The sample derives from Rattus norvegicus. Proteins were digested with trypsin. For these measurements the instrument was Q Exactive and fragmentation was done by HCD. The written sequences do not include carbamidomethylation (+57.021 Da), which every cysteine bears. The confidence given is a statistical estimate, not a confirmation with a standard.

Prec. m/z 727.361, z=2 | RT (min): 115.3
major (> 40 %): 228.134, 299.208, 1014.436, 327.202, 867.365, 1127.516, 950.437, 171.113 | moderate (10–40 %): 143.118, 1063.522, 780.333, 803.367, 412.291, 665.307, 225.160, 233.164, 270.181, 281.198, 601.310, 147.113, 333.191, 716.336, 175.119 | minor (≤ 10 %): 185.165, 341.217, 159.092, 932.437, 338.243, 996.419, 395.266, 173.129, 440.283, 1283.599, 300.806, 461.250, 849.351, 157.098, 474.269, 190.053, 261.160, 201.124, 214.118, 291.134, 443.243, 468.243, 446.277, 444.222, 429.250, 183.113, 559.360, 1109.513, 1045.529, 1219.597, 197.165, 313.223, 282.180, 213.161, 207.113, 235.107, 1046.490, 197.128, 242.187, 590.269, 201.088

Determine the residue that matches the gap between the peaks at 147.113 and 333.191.
Observed 186.078, residue mass 186.079, matched to tryptophan (W).

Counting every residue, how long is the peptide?
13 residues.

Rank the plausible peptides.
1) GLGVIFSN(deam)GM(ox)QWK	very high

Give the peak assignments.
{"228.134": "b3", "299.208": "a4", "1014.436": "y8", "327.202": "b4", "867.365": "y7", "1127.516": "y9", "950.437": "y8-CH4SO", "171.113": "b2", "143.118": "a2", "1063.522": "y9-CH4SO", "780.333": "y6", "803.367": "y7-CH4SO", "412.291": "a5", "665.307": "y5", "233.164": "IF-CO internal", "270.181": "LGV internal", "601.310": "y5-CH4SO", "147.113": "y1", "333.191": "y2", "716.336": "y6-CH4SO", "185.165": "VI-CO internal", "159.092": "Imm-W", "996.419": "y8-H2O", "440.283": "b5", "1283.599": "y11", "461.250": "y3", "849.351": "y7-H2O", "157.098": "GV internal", "261.160": "IF internal", "443.243": "y3-H2O", "444.222": "y3-NH3", "1109.513": "y9-H2O", "213.161": "VI internal", "207.113": "FS-CO internal", "235.107": "FS internal"}

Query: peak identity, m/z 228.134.
The peak at m/z 228.134 is b3: the first 3 residues (GLG), charge 1+.

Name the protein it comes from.
Cytochrome P450 2C11 (Cyp2c11, P08683), residues 109 to 121.

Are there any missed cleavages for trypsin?
It has none.